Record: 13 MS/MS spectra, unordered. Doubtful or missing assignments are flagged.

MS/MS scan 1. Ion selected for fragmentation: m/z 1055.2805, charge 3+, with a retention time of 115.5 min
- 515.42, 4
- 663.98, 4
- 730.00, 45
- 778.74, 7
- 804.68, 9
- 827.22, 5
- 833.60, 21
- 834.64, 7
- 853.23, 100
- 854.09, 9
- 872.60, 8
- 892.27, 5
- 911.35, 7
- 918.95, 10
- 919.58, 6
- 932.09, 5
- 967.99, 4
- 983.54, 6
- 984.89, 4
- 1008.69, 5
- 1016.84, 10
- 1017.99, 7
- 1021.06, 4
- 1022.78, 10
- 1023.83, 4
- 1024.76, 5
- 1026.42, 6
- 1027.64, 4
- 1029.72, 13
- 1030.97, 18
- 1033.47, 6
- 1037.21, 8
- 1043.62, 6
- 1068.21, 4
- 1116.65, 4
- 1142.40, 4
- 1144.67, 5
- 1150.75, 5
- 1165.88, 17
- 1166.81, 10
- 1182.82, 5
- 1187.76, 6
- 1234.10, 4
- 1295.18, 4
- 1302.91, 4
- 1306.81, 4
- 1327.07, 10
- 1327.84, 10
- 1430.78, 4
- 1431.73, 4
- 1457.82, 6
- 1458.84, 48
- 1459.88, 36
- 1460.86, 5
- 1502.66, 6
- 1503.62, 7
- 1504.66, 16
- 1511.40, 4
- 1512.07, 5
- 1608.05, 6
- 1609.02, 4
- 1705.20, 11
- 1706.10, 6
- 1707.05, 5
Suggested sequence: (+304.21)-QQSFC(+57.02)AK(+304.21)PPPSPLSPVPSVVK(+304.21) via the M+1 peak - likely, 75%; or (+304.21)-QQ(+0.98)SFC(+57.02)AK(+304.21)PPPSPLSPVPSVVK(+304.21) - unlikely, 5%
Fragment ions (top candidate): 853.23 = y14++ | 1458.84 = b7 | 730.00 = b7++ | 1459.88 = b7 isotope | 833.60 = y5 | 1165.88 = b16++ | 1029.72 = y7 | 1705.20 = y14 | 1327.07 = y10 | 918.95 = b11++ | 804.68 = y13++ | 834.64 = y5 isotope | 1706.10 = y14 isotope | 1026.42 = b6 | 1608.05 = y13 | 1609.02 = y13 isotope | 663.98 = y10++ | 515.42 = y7++

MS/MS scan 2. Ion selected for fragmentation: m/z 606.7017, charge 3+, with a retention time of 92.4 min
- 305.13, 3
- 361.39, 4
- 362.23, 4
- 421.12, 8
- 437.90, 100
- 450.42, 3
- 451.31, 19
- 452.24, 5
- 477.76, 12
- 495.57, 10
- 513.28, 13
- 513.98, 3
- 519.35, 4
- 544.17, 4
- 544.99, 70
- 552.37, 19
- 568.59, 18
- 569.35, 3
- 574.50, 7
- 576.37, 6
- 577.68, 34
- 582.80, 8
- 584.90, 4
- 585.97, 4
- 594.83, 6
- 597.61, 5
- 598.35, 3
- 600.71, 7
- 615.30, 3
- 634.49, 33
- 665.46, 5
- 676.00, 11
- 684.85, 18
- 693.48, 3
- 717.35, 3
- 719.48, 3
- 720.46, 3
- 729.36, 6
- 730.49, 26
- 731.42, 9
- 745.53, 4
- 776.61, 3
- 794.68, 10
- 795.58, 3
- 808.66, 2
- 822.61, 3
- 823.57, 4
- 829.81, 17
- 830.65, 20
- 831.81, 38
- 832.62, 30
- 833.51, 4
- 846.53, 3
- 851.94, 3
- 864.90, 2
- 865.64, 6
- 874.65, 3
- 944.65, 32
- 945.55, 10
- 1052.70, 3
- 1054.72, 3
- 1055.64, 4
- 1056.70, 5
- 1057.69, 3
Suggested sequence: (+304.21)-GPGVDVN(+0.98)LK(+304.21)GPR - confident, 98%
Intensity explained: 39%
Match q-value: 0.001
From protein: Neuroblast differentiation-associated protein AHNAK (AHNAK, Q09666)
Location: 5435-5446
Fragment ions: 437.90 = y5++ | 544.99 = y7++ | 944.65 = b7 | 730.49 = b5 | 829.81 = b6 | 495.57 = y6++ | 945.55 = b7 isotope | 731.42 = b5 isotope | 745.53 = b9++ | 822.61 = b11++ | 874.65 = y5

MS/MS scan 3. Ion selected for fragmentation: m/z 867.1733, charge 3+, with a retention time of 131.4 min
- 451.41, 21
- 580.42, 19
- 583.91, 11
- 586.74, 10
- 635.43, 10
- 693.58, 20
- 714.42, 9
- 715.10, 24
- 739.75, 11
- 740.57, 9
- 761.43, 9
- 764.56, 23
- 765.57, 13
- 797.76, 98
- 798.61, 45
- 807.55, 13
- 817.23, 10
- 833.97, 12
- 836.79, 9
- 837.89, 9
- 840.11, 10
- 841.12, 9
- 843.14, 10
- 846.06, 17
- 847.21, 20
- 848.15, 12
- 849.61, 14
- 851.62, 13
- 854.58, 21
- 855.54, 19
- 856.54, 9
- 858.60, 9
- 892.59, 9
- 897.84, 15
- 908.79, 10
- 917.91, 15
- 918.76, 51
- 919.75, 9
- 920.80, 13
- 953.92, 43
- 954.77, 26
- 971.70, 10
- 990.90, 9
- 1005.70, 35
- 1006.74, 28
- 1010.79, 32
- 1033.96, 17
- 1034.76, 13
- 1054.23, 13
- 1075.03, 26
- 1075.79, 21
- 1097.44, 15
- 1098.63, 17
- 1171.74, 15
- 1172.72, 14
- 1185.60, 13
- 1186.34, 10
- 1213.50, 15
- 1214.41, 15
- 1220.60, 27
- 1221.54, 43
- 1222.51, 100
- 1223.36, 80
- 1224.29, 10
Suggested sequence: (+304.21)-VEGR(+0.98)PGASLPPLDLQALEK(+304.21) - possible, 55%
Fragment ions: 797.76 = b13++ | 918.76 = b15++ | 953.92 = b16++ | 1005.70 = y6 | 1010.79 = b17++ | 1006.74 = y6 isotope | 764.56 = y4 | 451.41 = y1 | 854.58 = b14++ | 693.58 = y3 | 580.42 = y2 | 1098.63 = y18++ | 765.57 = y4 isotope | 635.43 = b10++ | 892.59 = y5 | 714.42 = y10++

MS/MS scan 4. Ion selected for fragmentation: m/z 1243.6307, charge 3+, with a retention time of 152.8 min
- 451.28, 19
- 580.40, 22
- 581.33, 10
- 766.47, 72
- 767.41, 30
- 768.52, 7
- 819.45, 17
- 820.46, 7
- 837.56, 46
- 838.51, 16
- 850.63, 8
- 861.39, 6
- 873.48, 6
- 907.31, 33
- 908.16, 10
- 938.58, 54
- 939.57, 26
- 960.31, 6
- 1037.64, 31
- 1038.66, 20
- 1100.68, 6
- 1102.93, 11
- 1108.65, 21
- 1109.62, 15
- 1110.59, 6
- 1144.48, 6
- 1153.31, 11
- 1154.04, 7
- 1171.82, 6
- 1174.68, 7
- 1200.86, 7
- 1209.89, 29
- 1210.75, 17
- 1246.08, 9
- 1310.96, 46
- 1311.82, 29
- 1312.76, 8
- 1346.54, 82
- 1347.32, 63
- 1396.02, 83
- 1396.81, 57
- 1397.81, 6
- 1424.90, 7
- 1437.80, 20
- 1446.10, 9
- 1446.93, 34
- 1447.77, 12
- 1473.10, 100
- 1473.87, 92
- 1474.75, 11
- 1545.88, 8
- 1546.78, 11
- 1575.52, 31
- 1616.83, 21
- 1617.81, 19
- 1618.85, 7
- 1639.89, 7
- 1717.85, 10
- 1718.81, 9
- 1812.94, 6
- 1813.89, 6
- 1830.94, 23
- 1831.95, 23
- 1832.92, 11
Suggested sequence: unidentified

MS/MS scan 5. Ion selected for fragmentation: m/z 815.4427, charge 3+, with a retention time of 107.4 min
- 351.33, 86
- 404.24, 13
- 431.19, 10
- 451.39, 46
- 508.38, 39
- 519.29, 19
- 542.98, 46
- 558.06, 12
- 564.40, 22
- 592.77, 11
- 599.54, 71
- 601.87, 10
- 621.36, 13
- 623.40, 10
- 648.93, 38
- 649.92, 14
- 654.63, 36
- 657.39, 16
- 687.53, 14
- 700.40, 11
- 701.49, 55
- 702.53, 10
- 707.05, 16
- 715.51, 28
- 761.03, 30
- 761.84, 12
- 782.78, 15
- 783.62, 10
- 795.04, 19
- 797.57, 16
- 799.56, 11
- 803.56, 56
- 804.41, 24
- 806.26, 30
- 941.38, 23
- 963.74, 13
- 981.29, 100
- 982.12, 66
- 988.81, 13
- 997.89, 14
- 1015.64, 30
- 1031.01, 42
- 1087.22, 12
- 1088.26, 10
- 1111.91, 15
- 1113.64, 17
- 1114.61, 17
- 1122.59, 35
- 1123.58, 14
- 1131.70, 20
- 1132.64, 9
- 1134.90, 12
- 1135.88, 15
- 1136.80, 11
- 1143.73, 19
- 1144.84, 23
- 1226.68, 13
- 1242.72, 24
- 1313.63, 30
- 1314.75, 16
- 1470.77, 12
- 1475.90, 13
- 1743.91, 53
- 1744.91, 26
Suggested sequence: (+304.21)-VDVNAPDVQAPDW(+31.99)HLK(+304.21) - probable, 85%
Intensity explained: 43%
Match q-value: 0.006
From protein: Neuroblast differentiation-associated protein AHNAK (AHNAK, Q09666)
Location: 2494-2509
Fragment ions: 351.33 = y3++ | 803.56 = b5 | 701.49 = y3 | 1743.91 = b13 | 451.39 = y1 | 508.38 = b7++ | 1015.64 = b7 | 1313.63 = b10 or y8-NH3 | 715.51 = y9++ or b4-NH3 | 1744.91 = b13 isotope | 804.41 = b5 isotope | 1242.72 = b9 | 941.38 = b14++ | 564.40 = y2 | 1131.70 = y6 | 519.29 = b2 | 1113.64 = y6-H2O | 997.89 = b15++ | 404.24 = b1 | 963.74 = y14++ | 558.06 = b8++ | 702.53 = y3 isotope | 601.87 = y7++ | 1132.64 = y6 isotope

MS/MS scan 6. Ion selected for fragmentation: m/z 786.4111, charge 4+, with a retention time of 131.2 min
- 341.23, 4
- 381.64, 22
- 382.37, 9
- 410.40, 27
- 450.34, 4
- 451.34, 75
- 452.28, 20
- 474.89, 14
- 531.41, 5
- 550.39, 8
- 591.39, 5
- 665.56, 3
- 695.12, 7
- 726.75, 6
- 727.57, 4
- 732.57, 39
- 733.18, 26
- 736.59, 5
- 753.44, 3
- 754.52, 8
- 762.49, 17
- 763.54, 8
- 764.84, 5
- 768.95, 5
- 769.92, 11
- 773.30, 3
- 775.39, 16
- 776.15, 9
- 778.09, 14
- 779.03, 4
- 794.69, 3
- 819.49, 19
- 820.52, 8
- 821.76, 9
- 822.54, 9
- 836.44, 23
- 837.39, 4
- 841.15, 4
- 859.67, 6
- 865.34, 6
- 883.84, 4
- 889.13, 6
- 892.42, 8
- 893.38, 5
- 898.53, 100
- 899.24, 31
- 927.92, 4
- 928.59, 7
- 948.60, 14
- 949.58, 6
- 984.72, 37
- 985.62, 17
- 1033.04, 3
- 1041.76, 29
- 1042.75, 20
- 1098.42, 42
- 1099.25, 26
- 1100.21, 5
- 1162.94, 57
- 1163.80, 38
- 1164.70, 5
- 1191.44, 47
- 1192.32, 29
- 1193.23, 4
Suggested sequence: (+304.21)-VEAPSLDVH(+57.02)MDSPDINIEGPDVK(+304.21) - possible, 40%; or (+304.21)-VEAPSLD(+57.02)VHMDSPDINIEGPDVK(+304.21) - unlikely, 10%; or (+304.21)-VE(+57.02)APSLDVHMDSPDINIEGPDVK(+304.21) - unlikely, 10%; or (+304.21)-VEAPSLDVHMD(+57.02)SPDINIEGPDVK(+304.21) - unlikely, 10%
Positional isomers that this scan does not fully resolve.
Fragment ions (top candidate): 451.34 = y1 | 1162.94 = b18++ | 1191.44 = b19++ | 1098.42 = b17++ | 984.72 = b15++ | 1041.76 = b16++ | 410.40 = y5++ | 452.28 = y1 isotope | 819.49 = y5 | 762.49 = y4 | 948.60 = y6 | 474.89 = y6++ | 821.76 = b12++ | 550.39 = y2 | 820.52 = y5 isotope | 763.54 = y4 isotope | 949.58 = y6 isotope | 531.41 = y7++ | 927.92 = b14++ | 794.69 = y12++ | 665.56 = y3

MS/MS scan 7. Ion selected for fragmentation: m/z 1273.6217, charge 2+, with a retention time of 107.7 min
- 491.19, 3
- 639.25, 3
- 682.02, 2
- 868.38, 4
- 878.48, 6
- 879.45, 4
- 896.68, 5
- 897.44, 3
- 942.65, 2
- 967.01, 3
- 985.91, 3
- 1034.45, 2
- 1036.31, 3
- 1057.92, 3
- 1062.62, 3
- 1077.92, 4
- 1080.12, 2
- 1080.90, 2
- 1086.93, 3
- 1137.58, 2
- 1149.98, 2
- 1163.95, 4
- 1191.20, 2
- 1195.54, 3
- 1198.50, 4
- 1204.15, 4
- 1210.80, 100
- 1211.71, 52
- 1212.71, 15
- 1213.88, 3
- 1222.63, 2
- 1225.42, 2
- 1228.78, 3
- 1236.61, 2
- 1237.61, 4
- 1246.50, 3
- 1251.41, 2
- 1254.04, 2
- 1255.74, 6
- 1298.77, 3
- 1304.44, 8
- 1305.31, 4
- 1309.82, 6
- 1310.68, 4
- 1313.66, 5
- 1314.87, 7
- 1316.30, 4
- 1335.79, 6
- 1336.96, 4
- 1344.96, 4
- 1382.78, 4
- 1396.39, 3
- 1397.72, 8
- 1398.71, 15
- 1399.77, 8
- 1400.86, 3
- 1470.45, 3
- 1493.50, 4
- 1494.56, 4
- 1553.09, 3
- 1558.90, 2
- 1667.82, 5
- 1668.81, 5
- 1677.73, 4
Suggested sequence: (+304.21)-ADGGTGDSSPSPGSSLPSPLSDPR via the M+1 peak - probable, 90%
Intensity explained: 12%
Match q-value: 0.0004
From protein: Protein bicaudal D homolog 2 (BICD2, Q8TD16)
Location: 598-621
Fragment ions: 878.48 = b7 | 1309.82 = y13 | 1668.81 = y17 isotope | 1667.82 = y17 | 1310.68 = y13 isotope | 868.38 = y8 | 1677.73 = b16 | 879.45 = b7 isotope | 1195.54 = y12-NH3 | 491.19 = b2 | 1236.61 = b11 | 1034.45 = b9-H2O | 1137.58 = y11-H2O

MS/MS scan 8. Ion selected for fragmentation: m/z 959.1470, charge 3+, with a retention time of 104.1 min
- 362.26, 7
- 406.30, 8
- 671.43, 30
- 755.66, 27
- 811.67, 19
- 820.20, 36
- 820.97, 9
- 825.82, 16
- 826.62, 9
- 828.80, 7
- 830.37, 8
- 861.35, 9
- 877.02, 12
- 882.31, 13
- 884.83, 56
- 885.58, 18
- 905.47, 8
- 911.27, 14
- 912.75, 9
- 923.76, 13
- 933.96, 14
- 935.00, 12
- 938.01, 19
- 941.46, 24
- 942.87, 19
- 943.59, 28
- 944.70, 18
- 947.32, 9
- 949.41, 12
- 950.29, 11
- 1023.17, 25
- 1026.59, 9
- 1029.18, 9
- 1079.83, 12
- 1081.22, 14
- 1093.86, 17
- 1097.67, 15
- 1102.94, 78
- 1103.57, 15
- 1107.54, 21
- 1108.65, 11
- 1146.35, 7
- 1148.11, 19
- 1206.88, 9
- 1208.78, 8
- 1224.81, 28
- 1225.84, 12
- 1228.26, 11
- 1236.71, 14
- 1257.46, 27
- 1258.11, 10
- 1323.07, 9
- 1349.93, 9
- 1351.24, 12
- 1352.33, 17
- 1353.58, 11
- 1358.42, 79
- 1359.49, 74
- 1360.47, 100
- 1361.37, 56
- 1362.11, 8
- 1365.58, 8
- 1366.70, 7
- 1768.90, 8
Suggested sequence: (+304.21)-GPPDFSSDEEREPTPVLGSGAAAAGR via the M+1 peak - likely, 65%
Fragment ions: 1102.94 = y22++ | 884.83 = y18++ | 820.20 = y17++ | 671.43 = b4 | 1224.81 = y14 | 755.66 = y16++ | 1257.46 = y25++ | 1023.17 = b16++ | 1107.54 = b8 | 1236.71 = b9 | 1079.83 = b17++ | 1225.84 = y14 isotope | 1108.65 = b8 isotope | 1353.58 = y15 | 1026.59 = y12 | 1029.18 = y21++ | 830.37 = y10 | 1208.78 = y24++ | 1365.58 = b10 | 905.47 = b6 | 1366.70 = b10 isotope | 362.26 = b1

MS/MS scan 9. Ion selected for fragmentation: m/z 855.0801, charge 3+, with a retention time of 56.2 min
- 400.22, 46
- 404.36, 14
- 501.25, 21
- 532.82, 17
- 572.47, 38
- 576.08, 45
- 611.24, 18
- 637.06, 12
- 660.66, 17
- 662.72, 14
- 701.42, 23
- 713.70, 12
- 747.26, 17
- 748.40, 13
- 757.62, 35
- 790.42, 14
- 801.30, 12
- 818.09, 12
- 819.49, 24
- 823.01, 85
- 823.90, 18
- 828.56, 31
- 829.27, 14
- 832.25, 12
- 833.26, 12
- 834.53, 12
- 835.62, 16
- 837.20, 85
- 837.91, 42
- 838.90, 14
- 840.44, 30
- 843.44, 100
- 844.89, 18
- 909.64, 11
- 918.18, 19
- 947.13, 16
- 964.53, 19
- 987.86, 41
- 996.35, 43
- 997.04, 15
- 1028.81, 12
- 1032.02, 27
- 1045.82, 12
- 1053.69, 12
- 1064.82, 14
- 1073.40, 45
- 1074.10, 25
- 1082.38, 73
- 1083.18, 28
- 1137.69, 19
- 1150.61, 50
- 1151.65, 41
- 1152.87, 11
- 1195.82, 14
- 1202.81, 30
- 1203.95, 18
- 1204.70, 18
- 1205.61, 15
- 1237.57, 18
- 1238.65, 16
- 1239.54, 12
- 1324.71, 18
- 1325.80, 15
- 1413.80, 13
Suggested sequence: (+304.21)-VQQ(+0.98)SSESSTSSPSQHEATPGAR - possible, 50%; or (+304.21)-VQ(+0.98)QSSESSTSSPSQHEATPGAR - unlikely, 25%
Positional isomers that this scan does not fully resolve.
Fragment ions (top candidate): 1082.38 = b18++ | 1150.61 = y11 | 400.22 = y4 | 576.08 = y11++ | 996.35 = b16++ | 1151.65 = y11 isotope | 572.47 = y6 | 1032.02 = b17++ | 701.42 = y7 | 501.25 = y5 | 964.53 = b6 | 1237.57 = y12 | 1324.71 = y13 | 1238.65 = y12 isotope | 835.62 = b5 | 1325.80 = y13 isotope | 790.42 = b13-H2O++ | 662.72 = y13++ | 404.36 = b1 | 1413.80 = b11 | 713.70 = y14++ | 1053.69 = y10

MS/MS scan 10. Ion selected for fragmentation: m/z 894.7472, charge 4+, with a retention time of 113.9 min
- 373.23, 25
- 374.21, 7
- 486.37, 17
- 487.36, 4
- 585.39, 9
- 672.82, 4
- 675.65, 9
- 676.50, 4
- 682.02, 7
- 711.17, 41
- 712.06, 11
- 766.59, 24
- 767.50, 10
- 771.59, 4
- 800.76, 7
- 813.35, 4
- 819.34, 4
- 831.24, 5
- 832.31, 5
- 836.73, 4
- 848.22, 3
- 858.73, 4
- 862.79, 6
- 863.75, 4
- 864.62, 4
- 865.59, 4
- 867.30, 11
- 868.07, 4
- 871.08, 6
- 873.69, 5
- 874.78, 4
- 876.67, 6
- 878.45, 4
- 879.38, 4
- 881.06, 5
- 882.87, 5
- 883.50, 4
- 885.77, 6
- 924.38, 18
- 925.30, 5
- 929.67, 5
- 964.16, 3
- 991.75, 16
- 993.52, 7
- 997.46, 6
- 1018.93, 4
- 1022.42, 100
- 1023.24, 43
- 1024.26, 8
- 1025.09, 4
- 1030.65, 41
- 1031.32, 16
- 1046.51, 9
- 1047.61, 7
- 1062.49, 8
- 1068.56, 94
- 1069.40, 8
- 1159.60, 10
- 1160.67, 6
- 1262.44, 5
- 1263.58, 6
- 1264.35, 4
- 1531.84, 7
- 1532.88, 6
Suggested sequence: (+304.21)-K(+304.21)LISPAMAPGSAGGPVPGGNSSSSSSVVIPTR via the M+2 peak - probable, 85%; or (+304.21)-K(+304.21)LISPAMAPGSAGGPVPGGN(+0.98)SSSSSSVVIPTR via the M+1 peak - unlikely, 5%
Deamidation and a 13C precursor both add about 1 Da.
Intensity explained: 53%
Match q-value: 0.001
From protein: TBC1 domain family member 5 (TBC1D5, Q92609)
Location: 467-498
Fragment ions (top candidate): 1022.42 = b16++ | 1068.56 = y24-H2O++ | 711.17 = b8++ | 373.23 = y3 | 766.59 = y16++ | 924.38 = b14++ | 486.37 = y4 | 991.75 = y22-H2O++ | 867.30 = b12++ | 675.65 = b7++ | 585.39 = y5 | 1531.84 = y16 | 374.21 = y3 isotope | 1532.88 = y16 isotope | 487.36 = y4 isotope | 771.59 = y7

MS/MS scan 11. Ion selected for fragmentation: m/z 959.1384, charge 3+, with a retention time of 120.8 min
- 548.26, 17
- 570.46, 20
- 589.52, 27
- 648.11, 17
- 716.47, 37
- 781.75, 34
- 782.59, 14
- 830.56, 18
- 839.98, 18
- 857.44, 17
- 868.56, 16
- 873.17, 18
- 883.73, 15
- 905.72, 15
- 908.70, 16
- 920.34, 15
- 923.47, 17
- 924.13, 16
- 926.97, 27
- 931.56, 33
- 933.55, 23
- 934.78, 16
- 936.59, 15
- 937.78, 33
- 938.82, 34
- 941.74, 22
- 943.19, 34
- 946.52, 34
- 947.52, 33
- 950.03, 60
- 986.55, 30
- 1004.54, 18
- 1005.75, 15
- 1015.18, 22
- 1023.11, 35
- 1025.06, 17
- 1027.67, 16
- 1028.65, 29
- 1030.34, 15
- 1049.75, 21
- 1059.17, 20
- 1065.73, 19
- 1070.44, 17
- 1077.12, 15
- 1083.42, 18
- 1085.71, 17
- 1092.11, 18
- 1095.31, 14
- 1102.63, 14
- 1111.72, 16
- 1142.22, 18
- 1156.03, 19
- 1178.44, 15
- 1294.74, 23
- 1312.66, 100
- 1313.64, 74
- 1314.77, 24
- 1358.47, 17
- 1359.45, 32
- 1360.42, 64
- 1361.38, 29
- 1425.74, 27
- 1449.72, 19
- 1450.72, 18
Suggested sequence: (+304.21)-SAMSVQSSLVMHPIYAYGSEEQR via the M+1 peak - unlikely, 25%
Fragment ions: 1312.66 = y11 | 1313.64 = y11 isotope | 781.75 = b12++ | 1425.74 = b11 | 1294.74 = b10 | 1449.72 = y12 | 1450.72 = y12 isotope | 830.56 = b13++ | 1085.71 = b17++ | 908.70 = b6 | 868.56 = y7 | 1102.63 = y9

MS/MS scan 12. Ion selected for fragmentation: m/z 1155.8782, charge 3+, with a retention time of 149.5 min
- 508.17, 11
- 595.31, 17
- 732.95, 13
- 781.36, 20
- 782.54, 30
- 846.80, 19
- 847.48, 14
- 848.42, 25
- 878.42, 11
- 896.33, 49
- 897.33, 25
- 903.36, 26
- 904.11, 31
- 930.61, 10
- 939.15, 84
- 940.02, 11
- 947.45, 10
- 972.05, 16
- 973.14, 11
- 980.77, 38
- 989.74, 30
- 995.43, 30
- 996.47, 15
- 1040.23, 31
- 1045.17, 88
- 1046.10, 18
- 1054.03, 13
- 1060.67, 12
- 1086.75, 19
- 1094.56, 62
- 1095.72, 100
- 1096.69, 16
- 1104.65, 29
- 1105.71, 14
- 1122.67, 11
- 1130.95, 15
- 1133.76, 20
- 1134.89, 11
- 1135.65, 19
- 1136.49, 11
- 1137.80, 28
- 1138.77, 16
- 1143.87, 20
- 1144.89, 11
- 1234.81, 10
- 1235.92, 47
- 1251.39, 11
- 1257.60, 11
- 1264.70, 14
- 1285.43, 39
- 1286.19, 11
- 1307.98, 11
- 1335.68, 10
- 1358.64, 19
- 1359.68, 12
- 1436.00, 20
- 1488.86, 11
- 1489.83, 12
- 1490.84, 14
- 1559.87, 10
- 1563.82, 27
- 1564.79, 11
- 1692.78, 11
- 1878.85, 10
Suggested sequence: (+304.21)-GSQDGVTWEAEVELATETVYVDDASWM(+15.99)R via the M+1 peak - likely, 65%; or (+304.21)-GSQDGVTWEAEVELATETVYVDDASW(+15.99)MR via the M+1 peak - unlikely, 25%
Positional isomers that this scan does not fully resolve.
From protein: General transcription factor 3C polypeptide 1 (GTF3C1, Q12789)
Location: 860-887
Fragment ions (top candidate): 1095.72 = b18-H2O++ | 1045.17 = b17-H2O++ | 939.15 = b15++ | 896.33 = y7 | 1235.92 = b20++ | 1285.43 = b21++ | 980.77 = b16-H2O++ | 782.54 = b12++ | 995.43 = y8 | 989.74 = b16++ | 1104.65 = b18++ | 1563.82 = b12 | 903.36 = b14++ | 848.42 = b6 | 897.33 = y7 isotope | 781.36 = y6 | 1358.64 = y11 | 1135.65 = b8 | 595.31 = y4 | 996.47 = y8 isotope | 1264.70 = b9 | 1054.03 = b17++ | 1359.68 = y11 isotope | 1564.79 = b12 isotope | 1136.49 = b8 isotope | 1257.60 = y10 | 508.17 = y3 | 1692.78 = b13 | 1335.68 = b10

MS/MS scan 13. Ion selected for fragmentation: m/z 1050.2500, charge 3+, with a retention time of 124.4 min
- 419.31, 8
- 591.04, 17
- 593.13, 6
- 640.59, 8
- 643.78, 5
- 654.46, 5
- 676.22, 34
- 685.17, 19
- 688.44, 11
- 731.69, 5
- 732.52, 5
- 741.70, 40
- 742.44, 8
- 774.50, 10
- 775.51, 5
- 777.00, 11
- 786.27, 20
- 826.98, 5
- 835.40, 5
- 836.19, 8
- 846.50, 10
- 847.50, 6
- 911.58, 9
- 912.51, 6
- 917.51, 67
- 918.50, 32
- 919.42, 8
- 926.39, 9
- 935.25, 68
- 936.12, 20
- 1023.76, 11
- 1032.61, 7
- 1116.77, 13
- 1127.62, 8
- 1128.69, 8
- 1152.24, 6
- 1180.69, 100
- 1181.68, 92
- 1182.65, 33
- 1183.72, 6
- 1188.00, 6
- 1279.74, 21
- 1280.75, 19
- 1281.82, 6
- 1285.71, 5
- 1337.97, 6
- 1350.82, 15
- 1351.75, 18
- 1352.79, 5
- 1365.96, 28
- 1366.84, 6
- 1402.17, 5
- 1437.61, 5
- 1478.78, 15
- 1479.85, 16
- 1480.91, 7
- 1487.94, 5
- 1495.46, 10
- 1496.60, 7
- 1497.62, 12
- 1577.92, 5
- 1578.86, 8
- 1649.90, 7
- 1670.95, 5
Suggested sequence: (+304.21)-NPTASAAPLGTTLAVQ(+0.98)AVPTAHSIVQATR - possible, 55%; or (+304.21)-NPTASAAPLGTTLAVQAVPTAHSIVQ(+0.98)ATR - unlikely, 20%
Positional isomers that this scan does not fully resolve.
Fragment ions (top candidate): 1180.69 = y11 | 1181.68 = y11 isotope | 917.51 = b7 | 676.22 = y13++ | 918.50 = b7 isotope | 1365.96 = y28++ | 1279.74 = y12 | 786.27 = b14++ | 1280.75 = y12 isotope | 591.04 = y11++ | 1479.85 = y14 | 1478.78 = b28-H2O++ | 1350.82 = y13 | 1116.77 = y22++ | 688.44 = b4 | 777.00 = b14-H2O++ | 846.50 = b6 | 774.50 = y7 | 911.58 = y8 | 419.31 = b1 | 1578.86 = y15 | 1127.62 = b9 | 640.59 = y12++ | 1480.91 = y14 isotope | 1649.90 = y16 | 1152.24 = y23++ | 1337.97 = b25++ | 847.50 = b6 isotope | 912.51 = y8 isotope | 1437.61 = b27++ | 775.51 = b5 | 1285.71 = b11 | 1487.94 = b28++

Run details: Species sampled: Homo sapiens. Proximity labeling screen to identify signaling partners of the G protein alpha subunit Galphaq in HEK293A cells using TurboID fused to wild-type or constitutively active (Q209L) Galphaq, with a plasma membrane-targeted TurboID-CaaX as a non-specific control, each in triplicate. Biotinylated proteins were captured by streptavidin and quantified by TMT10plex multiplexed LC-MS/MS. Biotin labeling (500 µM, 1 h), streptavidin pulldown, on-bead trypsin digestion, TMT10plex labeling, high-pH reversed-phase fractionation into 8 fractions; nano-LC C18 on Orbitrap Fusion with multinotch SPS-MS3; Proteome Discoverer 2.4. Conditions of this sample: strain: HEK293A; material: cells; extract: streptavidin pulldown of biotinylated proteins; multiplexed conditions: Galphaq(Q209L)-TurboID, Galphaq(wild type)-TurboID, TurboID-CaaX control. Cleavage enzyme: trypsin. Mass spectrometer Orbitrap Fusion, fragmentation CID. MS2 resolution: low (0.5 m/z tolerance).